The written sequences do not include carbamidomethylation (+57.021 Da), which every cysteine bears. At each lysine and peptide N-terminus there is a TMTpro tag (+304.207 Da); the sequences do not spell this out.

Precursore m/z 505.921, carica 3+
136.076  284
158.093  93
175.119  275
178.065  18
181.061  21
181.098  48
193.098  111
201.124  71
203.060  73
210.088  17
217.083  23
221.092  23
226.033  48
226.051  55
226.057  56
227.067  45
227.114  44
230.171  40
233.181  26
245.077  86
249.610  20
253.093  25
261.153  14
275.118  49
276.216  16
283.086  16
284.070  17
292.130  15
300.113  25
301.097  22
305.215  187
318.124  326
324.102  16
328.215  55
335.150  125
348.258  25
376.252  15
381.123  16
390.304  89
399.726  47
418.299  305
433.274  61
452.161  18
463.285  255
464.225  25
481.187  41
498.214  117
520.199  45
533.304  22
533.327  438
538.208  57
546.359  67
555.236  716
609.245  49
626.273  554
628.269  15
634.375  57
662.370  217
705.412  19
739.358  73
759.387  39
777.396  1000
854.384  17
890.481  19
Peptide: LDEDLAGYCR [confident, 99%]
Monoisotopic mass: 1514.7360 Da
Intensity explained: 80%
Cleavages seen: 9 of 9
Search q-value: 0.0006
Organism: Rattus norvegicus
Precursor neutral mass: 1514.741 Da
What each peak is:
136.076 Y immonium
158.093 y1-NH3
175.119 y1
193.098 int(GY-CO)
217.083 int(DE-CO)
221.092 int(GY)
227.067 int(DE-H2O)
245.077 int(DE)
249.610 y3++
292.130 int(AGY)
305.215 intact tag
318.124 y2-NH3
324.102 int(YC)
335.150 y2
381.123 int(GYC)
390.304 a1
418.299 b1
452.161 int(AGYC)
481.187 y3-NH3
498.214 y3
533.327 b2
538.208 y4-NH3
555.236 y4
609.245 y5-NH3
626.273 y5
634.375 a3
662.370 b3
739.358 y6
759.387 b4-H2O
777.396 b4
854.384 y7
890.481 b5

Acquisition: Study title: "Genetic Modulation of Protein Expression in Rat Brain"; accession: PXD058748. The origin of the sample is Rattus norvegicus. Experimental condition: material: whole brain. Peptides were generated by digestion with trypsin. The fragmentation method was HCD, and the measurements were made on Orbitrap Fusion.